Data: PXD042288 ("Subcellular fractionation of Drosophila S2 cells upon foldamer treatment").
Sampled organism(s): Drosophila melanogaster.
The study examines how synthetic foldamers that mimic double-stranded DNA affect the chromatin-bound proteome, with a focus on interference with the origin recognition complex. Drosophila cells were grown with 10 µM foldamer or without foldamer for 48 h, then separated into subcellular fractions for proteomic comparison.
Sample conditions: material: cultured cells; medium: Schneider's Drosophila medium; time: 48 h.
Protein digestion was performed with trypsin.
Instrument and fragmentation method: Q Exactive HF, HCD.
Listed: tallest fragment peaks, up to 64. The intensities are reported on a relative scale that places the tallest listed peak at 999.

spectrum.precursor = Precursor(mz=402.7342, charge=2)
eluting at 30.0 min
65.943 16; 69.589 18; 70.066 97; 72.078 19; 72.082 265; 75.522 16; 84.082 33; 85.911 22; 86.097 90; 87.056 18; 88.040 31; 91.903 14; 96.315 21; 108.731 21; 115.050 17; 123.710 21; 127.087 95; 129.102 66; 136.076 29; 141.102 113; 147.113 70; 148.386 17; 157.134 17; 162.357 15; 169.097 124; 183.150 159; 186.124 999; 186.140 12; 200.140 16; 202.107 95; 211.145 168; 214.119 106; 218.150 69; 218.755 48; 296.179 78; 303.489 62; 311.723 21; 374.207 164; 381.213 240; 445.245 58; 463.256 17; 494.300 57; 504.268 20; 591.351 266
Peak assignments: 147.113 is y1, 218.150 is y2, 381.213 is y3, 494.300 is y4, 591.351 is y5, 296.179 is y5++, 214.119 is b2, 129.102 is y1-H2O, 200.140 is y2-H2O, 87.056 is a1, 186.124 is a2, 183.150 is internal-PI-CO, 211.145 is internal-PI, 374.207 is internal-PIY, 445.245 is internal-PIYA, 70.066 is imm(P), 72.082 is imm(V), 84.082 is imm(K-NH3), 86.097 is imm(L/I), 136.076 is imm(Y)
Shortlist:
1. NVPIYAK, probability 99%
Modified residues: none; Calculated monoisotopic mass: 803.4541 Da; Precursor error: -0.4 ppm; Backbone bonds with an ion: 5 of 6; Measured neutral mass: 803.454 Da